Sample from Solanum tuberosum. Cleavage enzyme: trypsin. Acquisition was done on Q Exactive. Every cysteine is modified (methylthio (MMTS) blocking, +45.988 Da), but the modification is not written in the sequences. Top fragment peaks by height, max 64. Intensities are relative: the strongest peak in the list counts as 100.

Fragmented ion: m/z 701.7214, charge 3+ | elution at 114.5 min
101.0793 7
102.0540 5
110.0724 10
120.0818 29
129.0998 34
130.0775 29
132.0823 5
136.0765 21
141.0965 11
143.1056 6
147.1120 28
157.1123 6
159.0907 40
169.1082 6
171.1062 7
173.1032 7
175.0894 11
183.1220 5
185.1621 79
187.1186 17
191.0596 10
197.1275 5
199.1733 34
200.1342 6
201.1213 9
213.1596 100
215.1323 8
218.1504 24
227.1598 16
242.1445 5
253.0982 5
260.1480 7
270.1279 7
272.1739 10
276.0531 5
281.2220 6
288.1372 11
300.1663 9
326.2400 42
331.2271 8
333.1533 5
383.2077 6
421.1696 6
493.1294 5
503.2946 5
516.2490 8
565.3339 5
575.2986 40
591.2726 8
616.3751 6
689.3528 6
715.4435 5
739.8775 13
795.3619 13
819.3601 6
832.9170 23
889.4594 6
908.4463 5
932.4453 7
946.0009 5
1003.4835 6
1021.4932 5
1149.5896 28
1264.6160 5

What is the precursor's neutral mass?
The expression (m/z − 1.00728) × 3 evaluates to 2102.142 Da.

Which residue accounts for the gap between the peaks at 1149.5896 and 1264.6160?
Difference 115.0264, in line with aspartate (D) (residue mass 115.0269).

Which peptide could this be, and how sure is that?
LVLIWTLDPSERDAYLAK - confident, 99%

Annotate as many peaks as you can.
147.11  y1+
218.15  y2+
565.33  y5+
1149.59  y10+
575.30  y10++
1264.62  y11+
689.35  y12++
739.88  y13++
832.92  y14++
889.46  y15++
946.00  y16++
213.16  b2+
326.24  b3+
201.12  y2-NH3+
185.16  a2+
102.05  immonium E
136.08  immonium Y
159.09  immonium W

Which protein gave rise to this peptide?
Annexin (Q2XTE7), residues 78 to 95; it is shared, with other genes numbering 3.